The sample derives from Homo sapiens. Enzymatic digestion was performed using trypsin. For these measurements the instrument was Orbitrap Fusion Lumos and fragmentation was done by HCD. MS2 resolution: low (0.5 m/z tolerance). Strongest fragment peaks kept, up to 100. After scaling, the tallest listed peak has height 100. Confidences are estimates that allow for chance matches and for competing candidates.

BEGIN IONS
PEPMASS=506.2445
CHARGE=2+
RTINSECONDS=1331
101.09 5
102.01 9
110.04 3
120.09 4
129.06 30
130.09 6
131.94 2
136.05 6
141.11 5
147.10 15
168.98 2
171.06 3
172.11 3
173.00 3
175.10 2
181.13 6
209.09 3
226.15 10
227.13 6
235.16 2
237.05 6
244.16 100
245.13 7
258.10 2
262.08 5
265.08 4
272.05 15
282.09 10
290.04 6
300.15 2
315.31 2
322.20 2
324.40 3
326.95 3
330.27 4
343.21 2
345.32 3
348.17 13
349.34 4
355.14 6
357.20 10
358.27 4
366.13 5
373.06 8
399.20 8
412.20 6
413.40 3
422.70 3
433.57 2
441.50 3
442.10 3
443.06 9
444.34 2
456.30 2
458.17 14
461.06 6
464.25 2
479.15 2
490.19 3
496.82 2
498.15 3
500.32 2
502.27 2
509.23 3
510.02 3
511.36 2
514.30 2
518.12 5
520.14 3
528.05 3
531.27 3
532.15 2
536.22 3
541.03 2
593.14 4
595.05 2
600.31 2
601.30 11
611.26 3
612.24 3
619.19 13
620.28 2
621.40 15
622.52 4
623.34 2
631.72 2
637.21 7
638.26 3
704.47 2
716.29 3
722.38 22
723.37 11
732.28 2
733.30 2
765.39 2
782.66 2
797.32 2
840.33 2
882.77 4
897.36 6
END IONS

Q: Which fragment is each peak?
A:
147.10,y1
244.16,y2
357.20,y3
458.17,y4
621.40,y5
722.38,y6
290.04,b2
129.06,y1-H2O
226.15,y2-H2O
272.05,b2-H2O
373.06,b3-H2O
536.22,b4-H2O
637.21,b5-H2O
102.01,a1
262.08,a2
136.05,imm. Y
622.52,y5+i
638.26,b5-H2O+i
723.37,y6+i

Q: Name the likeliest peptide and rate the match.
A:
- EC[Carbamidomethyl]TYTIPK: 99%

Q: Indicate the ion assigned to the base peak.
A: That's y2 at m/z 244.16, in other words the last 2 residues (PK), charge 1+.

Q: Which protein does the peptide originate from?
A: Titin (TTN, Q8WZ42), residues 17200 to 17207.

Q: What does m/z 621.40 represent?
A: That peak, m/z 621.40, is y5: the last 5 residues (YTIPK), charge 1+.